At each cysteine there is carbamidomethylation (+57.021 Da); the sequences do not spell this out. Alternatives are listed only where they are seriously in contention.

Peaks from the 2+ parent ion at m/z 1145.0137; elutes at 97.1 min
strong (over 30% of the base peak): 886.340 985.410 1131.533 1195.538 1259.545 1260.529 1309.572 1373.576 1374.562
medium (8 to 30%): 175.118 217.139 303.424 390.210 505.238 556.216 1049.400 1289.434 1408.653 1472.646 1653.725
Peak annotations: {"175.118": "y1", "217.139": "a2", "390.210": "y4", "505.238": "y5", "886.340": "y8", "985.410": "y9-CH4SO", "1049.400": "y9", "1195.538": "y11-CH4SO", "1259.545": "y11", "1373.576": "y12", "1408.653": "y13-CH4SO", "1472.646": "y13"}
Leading candidate: LMQSLDEVNPIYM[+15.9949]M[+15.9949]SDSGAR [90%]
Mods: oxidation on M13 and oxidation on M14 | Precursor error: +0.2 ppm | Explained intensity: 63% | Bond coverage: 8 of 19 | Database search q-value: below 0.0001 | Protein: DNA-directed RNA polymerase subunit beta' (rpoC, A0ABM5M3F4) | Location: 716-735 | Neutral mass: 2288.013 Da

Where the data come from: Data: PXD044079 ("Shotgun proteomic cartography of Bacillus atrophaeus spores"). organism=Bacillus atrophaeus ATCC 9372. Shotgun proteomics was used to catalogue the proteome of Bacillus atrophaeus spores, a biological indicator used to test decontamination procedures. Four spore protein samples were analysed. Proteins were digested with trypsin. Spectra were acquired on Q Exactive HF.